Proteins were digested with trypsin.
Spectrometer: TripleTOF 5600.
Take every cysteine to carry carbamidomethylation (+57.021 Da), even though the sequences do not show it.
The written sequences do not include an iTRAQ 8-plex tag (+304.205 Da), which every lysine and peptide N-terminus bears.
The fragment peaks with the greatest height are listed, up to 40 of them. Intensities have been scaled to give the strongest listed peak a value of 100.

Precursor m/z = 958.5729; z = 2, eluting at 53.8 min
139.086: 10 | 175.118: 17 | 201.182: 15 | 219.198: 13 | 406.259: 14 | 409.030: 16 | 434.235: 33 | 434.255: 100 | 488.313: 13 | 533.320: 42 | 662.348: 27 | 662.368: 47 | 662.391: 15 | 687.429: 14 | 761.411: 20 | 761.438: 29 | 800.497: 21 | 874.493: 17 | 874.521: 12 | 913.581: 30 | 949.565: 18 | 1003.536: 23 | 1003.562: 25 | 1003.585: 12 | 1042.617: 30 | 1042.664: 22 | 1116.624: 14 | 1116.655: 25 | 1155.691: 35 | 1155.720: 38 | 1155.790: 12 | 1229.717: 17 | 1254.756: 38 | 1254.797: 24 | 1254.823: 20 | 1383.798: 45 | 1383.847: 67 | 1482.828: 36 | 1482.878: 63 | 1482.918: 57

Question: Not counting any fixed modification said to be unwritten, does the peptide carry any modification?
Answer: No, none to report.

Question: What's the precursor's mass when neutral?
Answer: First m/z − 1.00728, then × 2: 1915.131 Da.

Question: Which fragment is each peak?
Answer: 175.118 = y1 +R, 488.313 = y4 +TVI, 800.497 = y7 +IQA, 913.581 = y8 +I, 1042.617 = y9 +E, 1155.720 = y10 +L, 1254.797 = y11 +V, 1383.798 = y12 +E, 1482.878 = y13 +V, 434.255 = b1 +E, 533.320 = b2 +V, 662.368 = b3 +E, 761.438 = b4 +V, 874.521 = b5 +L, 1003.562 = b6 +E, 1116.655 = b7 +I, 1229.717 = b8 +I, 406.259 = a1, 949.565 = prec-H2O++

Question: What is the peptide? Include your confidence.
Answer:
* EVEVLEIIQATVIR 99%